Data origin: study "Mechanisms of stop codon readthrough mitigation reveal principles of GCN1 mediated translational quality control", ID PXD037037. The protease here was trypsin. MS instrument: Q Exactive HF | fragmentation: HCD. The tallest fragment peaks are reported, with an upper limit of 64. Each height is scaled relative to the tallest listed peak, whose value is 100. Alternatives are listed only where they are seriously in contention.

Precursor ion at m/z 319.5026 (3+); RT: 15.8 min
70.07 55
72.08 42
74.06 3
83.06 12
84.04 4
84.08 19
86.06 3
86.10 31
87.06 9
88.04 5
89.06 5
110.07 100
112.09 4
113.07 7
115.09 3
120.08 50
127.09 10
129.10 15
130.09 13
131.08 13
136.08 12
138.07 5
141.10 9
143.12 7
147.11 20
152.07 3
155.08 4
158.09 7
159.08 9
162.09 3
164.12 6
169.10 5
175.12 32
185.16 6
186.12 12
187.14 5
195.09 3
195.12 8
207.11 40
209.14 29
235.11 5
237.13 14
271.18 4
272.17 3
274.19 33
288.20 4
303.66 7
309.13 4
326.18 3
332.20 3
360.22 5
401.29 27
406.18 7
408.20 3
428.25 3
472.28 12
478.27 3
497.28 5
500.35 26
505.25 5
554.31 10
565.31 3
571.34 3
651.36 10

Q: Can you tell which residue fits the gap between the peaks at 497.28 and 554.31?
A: The gap comes to 57.03. The residue that fits is glycine (G), residue mass 57.02.

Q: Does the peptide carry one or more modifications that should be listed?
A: No reportable modification.

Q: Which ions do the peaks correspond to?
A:
ion	m/z
y1 +K	147.11
y1^2+	74.06
y3 +NV	360.22
y4 +H	497.28
y5 +G	554.31
y6 +P	651.36
y6^2+	326.18
b2 +AS	159.08
y1-H2O	129.10
y1-NH3	130.09
a2	131.08
internal PG-CO	127.09
internal PG	155.08
internal GH	195.09
internal SF-CO	207.11
internal SF	235.11
internal GHN	309.13
internal PGHN	406.18
internal GHNV	408.20
internal PGHNV	505.25
imm(P)	70.07
imm(V)	72.08
imm(K-NH3)	84.08
imm(N)	87.06
imm(H)	110.07
imm(F)	120.08

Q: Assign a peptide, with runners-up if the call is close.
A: ASFPGHNVK
Confidence: 99%

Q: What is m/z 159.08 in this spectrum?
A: The peak at m/z 159.08 comes from b2, that is, the first 2 residues (AS), charge 1+.

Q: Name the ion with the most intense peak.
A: m/z 110.07 is identified as imm(H), representing the immonium ion of histidine.

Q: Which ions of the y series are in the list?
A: y1, y3, y4, y5 and y6.